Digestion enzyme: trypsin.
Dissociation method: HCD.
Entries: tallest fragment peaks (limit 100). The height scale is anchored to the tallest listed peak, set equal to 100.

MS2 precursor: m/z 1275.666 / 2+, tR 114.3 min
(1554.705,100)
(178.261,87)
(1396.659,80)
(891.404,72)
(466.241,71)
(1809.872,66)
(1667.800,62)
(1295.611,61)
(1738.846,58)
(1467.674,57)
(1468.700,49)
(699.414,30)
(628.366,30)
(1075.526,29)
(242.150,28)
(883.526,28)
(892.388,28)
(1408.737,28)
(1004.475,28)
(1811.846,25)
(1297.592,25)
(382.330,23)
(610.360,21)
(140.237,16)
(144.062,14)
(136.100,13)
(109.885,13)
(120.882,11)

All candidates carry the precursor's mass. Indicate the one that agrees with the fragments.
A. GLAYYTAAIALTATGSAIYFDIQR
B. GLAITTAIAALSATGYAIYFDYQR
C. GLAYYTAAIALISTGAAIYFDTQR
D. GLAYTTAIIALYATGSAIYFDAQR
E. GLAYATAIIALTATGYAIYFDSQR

Answer B: GLAITTAIAALSATGYAIYFDYQR. Ion types: b and y; matched: 1 for A, 14 for B, 1 for C, 1 for D and 1 for E.

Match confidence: 99%
Peak assignments: 466.241: y3; 891.404: y6; 1004.475: y7; 1075.526: y8; 1295.611: y10; 1396.659: y11; 1467.674: y12; 1554.705: y13; 1667.800: y14; 1738.846: y15; 1809.872: y16; 242.150: b3; 628.366: b7; 883.526: b10; 610.360: b7-H2O